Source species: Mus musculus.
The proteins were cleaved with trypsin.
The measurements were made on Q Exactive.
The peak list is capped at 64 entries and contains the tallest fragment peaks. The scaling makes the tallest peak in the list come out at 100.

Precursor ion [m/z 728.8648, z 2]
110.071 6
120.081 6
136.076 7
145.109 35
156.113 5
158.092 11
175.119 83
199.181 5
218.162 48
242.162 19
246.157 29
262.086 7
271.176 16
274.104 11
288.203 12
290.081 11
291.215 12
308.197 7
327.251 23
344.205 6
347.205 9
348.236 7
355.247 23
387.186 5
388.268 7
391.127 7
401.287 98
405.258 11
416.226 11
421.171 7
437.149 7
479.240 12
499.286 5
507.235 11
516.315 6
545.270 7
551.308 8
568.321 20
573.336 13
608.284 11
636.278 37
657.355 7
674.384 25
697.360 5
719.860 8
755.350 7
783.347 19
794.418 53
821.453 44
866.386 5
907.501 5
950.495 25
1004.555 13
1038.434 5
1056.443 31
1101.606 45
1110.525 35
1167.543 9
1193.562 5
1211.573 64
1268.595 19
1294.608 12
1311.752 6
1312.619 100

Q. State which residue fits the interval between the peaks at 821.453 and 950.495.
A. Spacing 129.042 -> glutamate (E), residue mass 129.043.

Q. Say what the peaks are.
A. [(120.081, "immonium F"), (145.109, "cleaved tag"), (158.092, "y1-17"), (175.119, "y1"), (218.162, "a1"), (246.157, "b1"), (262.086, "internal TC[Carbamidomethyl]"), (271.176, "y2-17"), (274.104, "internal TGD"), (288.203, "y2"), (290.081, "internal C[Carbamidomethyl]E"), (347.205, "b2"), (387.186, "internal TGDI"), (391.127, "internal TC[Carbamidomethyl]E"), (401.287, "y3"), (421.171, "internal FTGD"), (437.149, "internal C[Carbamidomethyl]EF"), (479.240, "a3"), (499.286, "y4-17"), (507.235, "b3"), (516.315, "y4"), (573.336, "y5"), (608.284, "a4"), (636.278, "b4"), (657.355, "y6-17"), (674.384, "y6"), (719.860, "precursor-18^2"), (755.350, "a5"), (783.347, "b5"), (821.453, "y7"), (866.386, "b6-18"), (950.495, "y8"), (1038.434, "b8-18"), (1056.443, "b8"), (1110.525, "y9"), (1193.562, "y10-18"), (1211.573, "y10")]

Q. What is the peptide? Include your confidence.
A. [iTRAQ4plex]-TTC[Carbamidomethyl]EFTGDILR (very strong, 99%)

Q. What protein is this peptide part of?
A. V-type proton ATPase subunit B, kidney isoform (Atp6v1b1, Q91YH6), residues 104 to 114.

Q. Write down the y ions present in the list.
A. y1, y2, y3, y4, y5, y6, y7, y8, y9 and y10.

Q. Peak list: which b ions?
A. b1, b2, b3, b4, b5 and b8.